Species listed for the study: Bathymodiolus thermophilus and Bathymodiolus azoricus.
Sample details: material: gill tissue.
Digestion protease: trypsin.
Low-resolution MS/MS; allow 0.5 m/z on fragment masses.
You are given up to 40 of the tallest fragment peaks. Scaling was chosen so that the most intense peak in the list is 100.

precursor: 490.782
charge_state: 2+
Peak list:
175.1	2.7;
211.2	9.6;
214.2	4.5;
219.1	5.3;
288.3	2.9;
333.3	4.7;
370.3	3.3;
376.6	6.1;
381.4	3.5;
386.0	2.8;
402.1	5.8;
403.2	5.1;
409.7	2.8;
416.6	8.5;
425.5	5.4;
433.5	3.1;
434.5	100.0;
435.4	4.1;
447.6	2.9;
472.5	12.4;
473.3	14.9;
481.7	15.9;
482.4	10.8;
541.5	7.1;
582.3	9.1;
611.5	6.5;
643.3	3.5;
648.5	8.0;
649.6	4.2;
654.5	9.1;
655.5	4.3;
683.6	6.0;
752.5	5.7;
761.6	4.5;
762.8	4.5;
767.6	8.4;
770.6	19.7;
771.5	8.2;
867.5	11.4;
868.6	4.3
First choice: IPSTFFIR
Est. probability: 0.99
Mods: none; Formula: C48H73N11O11; Backbone bonds with an ion: 6 of 7; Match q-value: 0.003; Observed mass: 979.549 Da; Order not shown by the fragments: none
Peak assignments:
434.5 y7^2+
770.6 y6
481.7 parent-18^2+
867.5 y7
211.2 b2
582.3 y4
771.5 y6 isotope
683.6 y5
752.5 y6-18
868.6 y7 isotope
288.3 y2
175.1 y1